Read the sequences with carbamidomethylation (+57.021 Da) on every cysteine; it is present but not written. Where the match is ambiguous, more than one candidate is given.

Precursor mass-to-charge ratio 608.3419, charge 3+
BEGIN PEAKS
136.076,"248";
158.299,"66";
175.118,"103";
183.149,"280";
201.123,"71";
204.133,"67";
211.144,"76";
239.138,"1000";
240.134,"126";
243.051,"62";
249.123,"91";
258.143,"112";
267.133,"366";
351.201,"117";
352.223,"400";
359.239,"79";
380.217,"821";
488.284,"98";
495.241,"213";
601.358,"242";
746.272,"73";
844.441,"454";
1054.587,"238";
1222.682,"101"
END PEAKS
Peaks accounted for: 175.118 [y1] | 359.239 [y3] | 488.284 [y4] | 601.358 [y5] | 844.441 [y7] | 1054.587 [y9] | 1222.682 [y11] | 201.123 [b2] | 258.143 [b3] | 240.134 [b3-H2O]
Top hit: LSGIMVPAPIQDLEALR (secure, 99%)
Modifications: none; Molecular formula: C81H139N21O24S; Theoretical neutral mass: 1822.0023 Da; Bond coverage: 9 of 16; Precursor neutral mass: 1822.004 Da; Order taken from the database: L1-S2, I4-V6, P7-A8, P9-I10, Q11-D12, A15-L16

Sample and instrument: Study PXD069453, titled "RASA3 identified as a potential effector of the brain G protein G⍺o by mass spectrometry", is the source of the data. Sample from Mus musculus. Conditions of this sample: material: whole brain lysate immunoprecipitate; treatment: anti-Gαo IP, GTPγS; dose: 100 µM nucleotide; extract: gel plug in-gel tryptic digest. The proteins underwent trypsin digestion. MS instrument: Q Exactive Plus.